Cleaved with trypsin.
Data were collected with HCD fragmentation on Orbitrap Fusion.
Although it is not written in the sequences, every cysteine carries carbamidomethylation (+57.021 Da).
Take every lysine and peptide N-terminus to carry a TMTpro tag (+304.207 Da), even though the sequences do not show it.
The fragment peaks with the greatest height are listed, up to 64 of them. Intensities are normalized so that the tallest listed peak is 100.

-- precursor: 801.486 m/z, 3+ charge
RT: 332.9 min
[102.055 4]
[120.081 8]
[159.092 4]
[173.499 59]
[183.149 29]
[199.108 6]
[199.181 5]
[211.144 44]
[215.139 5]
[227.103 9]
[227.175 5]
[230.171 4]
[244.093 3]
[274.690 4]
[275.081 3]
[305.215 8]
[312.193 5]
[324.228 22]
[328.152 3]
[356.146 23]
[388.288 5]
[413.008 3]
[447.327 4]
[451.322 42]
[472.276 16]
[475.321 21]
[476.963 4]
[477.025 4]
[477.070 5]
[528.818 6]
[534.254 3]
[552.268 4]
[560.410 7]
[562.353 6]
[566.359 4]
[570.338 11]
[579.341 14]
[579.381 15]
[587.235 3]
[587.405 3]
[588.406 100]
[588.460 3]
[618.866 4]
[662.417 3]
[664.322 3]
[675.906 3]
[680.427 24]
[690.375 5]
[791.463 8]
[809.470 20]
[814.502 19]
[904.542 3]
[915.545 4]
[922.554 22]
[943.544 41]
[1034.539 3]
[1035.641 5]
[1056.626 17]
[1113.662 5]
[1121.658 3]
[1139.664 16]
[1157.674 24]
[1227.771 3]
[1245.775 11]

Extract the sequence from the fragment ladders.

In neutral form, the 3+ precursor at m/z 801.486 has a mass of 2401.436 Da.

y ions read from the C-terminal end; the starting point is water plus a proton (19.018):
y1 451.322: +432.304 = K(+304.21)
y2 579.381: +128.059 = Q
y3 680.427: +101.046 = T
y4 809.470: +129.043 = E
y5 922.554: +113.084 = L/I
y6 1035.641: +113.087 = L/I
y8 1245.775: +210.134 = maybe L/I + P; order not shown
Spacing between the final y ion and MH+: 1156.67 = unidentified residues

Here is the b series, read from the N-terminus and starting from a proton (1.007):
b2 475.321: +474.314 = maybe A + V, or G + L/I, after taking off the terminal +304.21; order not shown
b3 588.406: +113.085 = L/I
b5 814.502: +226.096 = maybe E + P; order not shown
b6 943.544: +129.042 = E
b7 1056.626: +113.082 = L/I
b8 1157.674: +101.048 = T

Sequence with mass gaps: [gap 474.314]L[gap 226.096]ELT[gap 210.134]LLETQK. L stands for leucine or isoleucine, which have the same mass.

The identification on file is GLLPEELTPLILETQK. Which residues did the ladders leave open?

- (tmtpro)-GL: calculated 474.313, observed 474.314
- PE: calculated 226.095, observed 226.096
- PL: calculated 210.137, observed 210.134
Whole peptide: calculated 2401.433 Da, measured 2401.436.

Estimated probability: 0.99
Ions assigned: 588.406 = b3, 211.144 = int LP, 451.322 = y1, 943.544 = b6, 183.149 = int LP-CO, 680.427 = y3, 1157.674 = b8, 356.146 = int PEE, 922.554 = y5, 324.228 = int LLP, 475.321 = b2, 809.470 = y4, 814.502 = b5, 1056.626 = b7, 1139.664 = b8-H2O, 579.381 = y2, 1245.775 = y8, 227.103 = int PE, 791.463 = y4-H2O, 305.215 = cleaved tag, 560.410 = a3, 562.353 = y2-NH3, 199.108 = int TP, 227.175 = int LL, 312.193 = int LTP, 1035.641 = y6, 199.181 = int LL-CO, 215.139 = int LT, 566.359 = int PLILE, 915.545 = a6, 447.327 = a2, 102.055 = imm. E, 904.542 = y5-H2O, 662.417 = y3-H2O, 1227.771 = y8-H2O